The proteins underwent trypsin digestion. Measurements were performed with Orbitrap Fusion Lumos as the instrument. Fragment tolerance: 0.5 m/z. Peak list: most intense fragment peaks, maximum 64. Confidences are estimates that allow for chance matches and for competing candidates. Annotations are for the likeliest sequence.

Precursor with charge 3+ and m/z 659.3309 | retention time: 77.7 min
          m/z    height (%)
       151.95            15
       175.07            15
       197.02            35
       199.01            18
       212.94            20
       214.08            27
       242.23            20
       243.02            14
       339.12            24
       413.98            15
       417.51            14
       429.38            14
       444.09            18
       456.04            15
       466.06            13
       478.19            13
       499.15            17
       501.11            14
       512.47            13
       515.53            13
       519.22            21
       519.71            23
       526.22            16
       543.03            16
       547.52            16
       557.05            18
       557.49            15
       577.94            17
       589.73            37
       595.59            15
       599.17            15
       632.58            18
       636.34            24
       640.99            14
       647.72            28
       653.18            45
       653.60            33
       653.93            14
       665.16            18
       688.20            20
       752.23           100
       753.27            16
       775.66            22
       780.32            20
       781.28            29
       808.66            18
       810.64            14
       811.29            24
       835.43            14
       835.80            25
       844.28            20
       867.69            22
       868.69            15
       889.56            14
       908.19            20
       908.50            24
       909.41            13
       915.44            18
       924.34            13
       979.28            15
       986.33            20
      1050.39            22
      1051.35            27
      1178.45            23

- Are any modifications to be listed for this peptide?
  Yep: oxidation on M16.

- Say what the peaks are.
  - y1, 175.07
- y5, 665.16
- y6, 752.23
- y8, 908.19
- y9, 979.28
- y10, 1050.39
- y11, 1178.45
- y11++, 589.73
- y14++, 775.66
- y15++, 811.29
- y16++, 867.69
- y17++, 924.34
- b2, 242.23
- b9++, 499.15
- b3-NH3, 339.12
- b7-H2O, 780.32
- b7-NH3, 781.28
- a2 or b4++, 214.08
- parent-H2O+++, 653.18
- y6 iso1, 753.27

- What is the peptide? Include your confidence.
  QLNAEELKAAGVSEDM(+15.99)VR (confident)

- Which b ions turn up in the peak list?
  b2 and b9.

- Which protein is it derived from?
  Aminotransferase class I/II-fold pyridoxal phosphate-dependent enzyme (metY2, Q0JZ13), residues 385 to 402.

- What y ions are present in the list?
  y1, y5, y6, y8, y9, y10, y11, y14, y15, y16 and y17.